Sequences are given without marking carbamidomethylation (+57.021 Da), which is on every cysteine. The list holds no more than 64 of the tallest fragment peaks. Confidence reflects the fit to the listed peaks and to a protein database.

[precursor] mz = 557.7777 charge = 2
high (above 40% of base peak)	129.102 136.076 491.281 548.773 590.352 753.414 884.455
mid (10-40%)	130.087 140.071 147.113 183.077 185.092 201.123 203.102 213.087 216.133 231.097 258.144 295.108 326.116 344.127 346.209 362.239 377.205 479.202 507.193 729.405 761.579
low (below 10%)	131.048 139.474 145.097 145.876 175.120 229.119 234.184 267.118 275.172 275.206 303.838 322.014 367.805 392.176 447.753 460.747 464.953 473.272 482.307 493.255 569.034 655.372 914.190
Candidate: ETMYVESKK
Confidence: confident, 99%
Not ruled out: nothing close
Modified residues: none
Calculated monoisotopic mass: 1113.5376 Da
Precursor mass error: +2.9 ppm
Intensity explained: 74%
Cleavages seen: 8 of 8
Organism: Homo sapiens
Neutral mass: 1113.541 Da
Residues whose order the peaks leave open: none
Peaks accounted for: y1-H2O at 129.102, y1-NH3 at 130.087, immonium Y at 136.076, y1 at 147.113, int VE-CO at 201.123, a2 at 203.102, b2-H2O at 213.087, int SK at 216.133, int VE at 229.119, b2 at 231.097, int MY-CO at 267.118, y2 at 275.206, int MY at 295.108, b3-H2O at 344.127, y3 at 362.239, y4-H2O at 473.272, y4 at 491.281, y8++ at 493.255, b4-H2O at 507.193, p-H2O++ at 548.773, y5 at 590.352, y6 at 753.414, y7 at 884.455

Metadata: Species sampled: Homo sapiens. Fragmentation was carried out by HCD.